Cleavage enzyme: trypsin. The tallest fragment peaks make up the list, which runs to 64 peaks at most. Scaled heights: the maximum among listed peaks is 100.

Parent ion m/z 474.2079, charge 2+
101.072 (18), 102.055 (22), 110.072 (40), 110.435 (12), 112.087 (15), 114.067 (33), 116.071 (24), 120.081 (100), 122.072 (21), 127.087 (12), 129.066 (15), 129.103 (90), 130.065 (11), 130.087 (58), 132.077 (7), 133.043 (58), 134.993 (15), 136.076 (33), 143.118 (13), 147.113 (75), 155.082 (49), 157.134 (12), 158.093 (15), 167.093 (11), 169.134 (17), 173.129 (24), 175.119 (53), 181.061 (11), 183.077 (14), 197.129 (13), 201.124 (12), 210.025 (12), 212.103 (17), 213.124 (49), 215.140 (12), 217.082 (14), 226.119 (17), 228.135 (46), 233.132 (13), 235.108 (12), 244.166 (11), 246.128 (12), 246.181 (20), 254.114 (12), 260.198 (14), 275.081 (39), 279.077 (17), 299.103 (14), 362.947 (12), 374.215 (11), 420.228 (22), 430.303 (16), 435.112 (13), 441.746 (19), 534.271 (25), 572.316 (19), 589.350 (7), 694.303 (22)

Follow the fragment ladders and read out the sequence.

Precursor record: m/z 474.2079 | charge 2+ | neutral mass 946.401 Da.

The y ions, taken from the C-terminus, build up from water plus a proton (19.018):
y1 147.113: +128.095 = K
y2 260.198: +113.085 = L/I
y3 420.228: +160.030 = C(+57.02)
y4 534.271: +114.043 = N
y5 694.303: +160.032 = C(+57.02)
MH+ exceeds the last y ion by 253.11, corresponding to a stretch of undetermined residues

b series from the N-terminal end, starting value H+ (1.007):
b 183.077: +182.070 = a stretch of undetermined residues
b 254.114: +71.037 = A

The steps fix [gap 182.070]AC(+57.02)NC(+57.02)LK, where a mass stands for residues that they leave open. L = Leu or Ile.

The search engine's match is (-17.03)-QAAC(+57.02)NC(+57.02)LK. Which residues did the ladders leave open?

182.070: (-17.03)-QA, 182.069 by calculation
Calculated mass 946.400 Da; observed 946.401 Da.

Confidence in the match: near certain
Fragment annotation:
mz,ion
147.113,y1
260.198,y2
420.228,y3
534.271,y4
694.303,y5
183.077,b2
254.114,b3
129.103,y1-H2O
130.087,y1-NH3
155.082,a2
226.119,a3
435.112,internal C(+57.02)NC(+57.02)
101.072,imm. Q
133.043,imm. C(cam)